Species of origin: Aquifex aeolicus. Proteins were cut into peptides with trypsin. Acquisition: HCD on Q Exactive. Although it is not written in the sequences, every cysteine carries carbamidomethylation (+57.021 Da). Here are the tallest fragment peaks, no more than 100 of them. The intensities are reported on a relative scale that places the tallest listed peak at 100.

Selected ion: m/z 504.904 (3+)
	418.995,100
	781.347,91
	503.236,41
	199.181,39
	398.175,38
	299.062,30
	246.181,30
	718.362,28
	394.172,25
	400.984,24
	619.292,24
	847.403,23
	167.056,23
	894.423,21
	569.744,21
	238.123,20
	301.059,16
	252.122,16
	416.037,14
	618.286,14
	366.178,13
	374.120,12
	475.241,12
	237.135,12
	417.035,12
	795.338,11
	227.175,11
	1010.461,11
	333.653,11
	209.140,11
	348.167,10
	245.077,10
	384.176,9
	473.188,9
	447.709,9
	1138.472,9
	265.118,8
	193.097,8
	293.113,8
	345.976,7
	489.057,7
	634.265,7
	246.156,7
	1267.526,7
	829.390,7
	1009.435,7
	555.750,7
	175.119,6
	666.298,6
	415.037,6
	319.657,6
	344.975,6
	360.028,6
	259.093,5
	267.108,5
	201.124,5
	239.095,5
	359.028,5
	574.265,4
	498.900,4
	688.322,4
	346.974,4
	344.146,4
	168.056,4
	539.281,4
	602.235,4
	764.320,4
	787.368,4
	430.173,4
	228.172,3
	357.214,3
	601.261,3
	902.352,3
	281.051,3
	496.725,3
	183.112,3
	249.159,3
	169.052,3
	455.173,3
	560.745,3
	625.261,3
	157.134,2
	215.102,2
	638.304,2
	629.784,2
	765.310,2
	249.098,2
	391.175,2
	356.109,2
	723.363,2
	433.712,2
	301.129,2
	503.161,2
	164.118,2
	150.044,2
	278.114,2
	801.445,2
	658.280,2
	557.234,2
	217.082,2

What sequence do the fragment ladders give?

From precursor m/z 504.904 and charge 3+, the neutral mass comes to 1511.690 Da.

Reading the y ions from the C-terminus, with water plus a proton (19.018) as the start:
y2 246.181: +227.163 = a gap, perhaps K + V
y? 619.292: +373.111 = a stretch of undetermined residues
y? 718.362: +99.070 = V
y? 847.403: +129.041 = E
y? 1010.461: +163.058 = Y
From the last y ion up to MH+: 502.24 = a stretch of undetermined residues

Starting from a proton (1.007), the b series reads from the N-terminus:
b2 237.135: +236.128 = a gap, perhaps H + V
b3 366.178: +129.043 = E
b4 503.236: +137.058 = H
b5 666.298: +163.062 = Y
b6 795.338: +129.040 = E
b8 1009.435: +214.097 = a gap, perhaps D + V
b9 1138.472: +129.037 = E
b10 1267.526: +129.054 = E
Last b ion to MH+ minus water: 227.16 = a gap, perhaps K + V

The complement of y 619.292 lies 115.02 from b 1009.435: D

These steps get as far as <gap 236.128>EHYEVDEE<gap 227.163>, leaving the gaps open.

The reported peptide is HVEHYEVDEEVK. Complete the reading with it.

The gap of 236.128 is HV, calculated 236.127.
The gap of 227.163 is VK, calculated 227.163.
Its calculated mass is 1511.689 Da, and the precursor gives 1511.690.

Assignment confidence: confident
Peak identities: y2 (246.181), y5 (619.292), y6 (718.362), y7 (847.403), y8 (1010.461), y9²⁺ (574.265), y11²⁺ (688.322), b2 (237.135), b3 (366.178), b4 (503.236), b4²⁺ (252.122), b5 (666.298), b5²⁺ (333.653), b6 (795.338), b6²⁺ (398.175), b7²⁺ (447.709), b8 (1009.435), b9 (1138.472), b9²⁺ (569.744), b10 (1267.526), b10²⁺ (634.265), y2-H2O (228.172), y3-H2O (357.214), y7-H2O (829.390), y10-H2O²⁺ (629.784), b3-H2O (348.167), b10-H2O²⁺ (625.261), a2 (209.140), a4 (475.241), a5 (638.304), precursor-H2O³⁺ (498.900), int(EVD) (344.146), int(DEE-H2O) (356.109), int(DEE) (374.120), int(EHY) (430.173), int(EVDE) (473.188)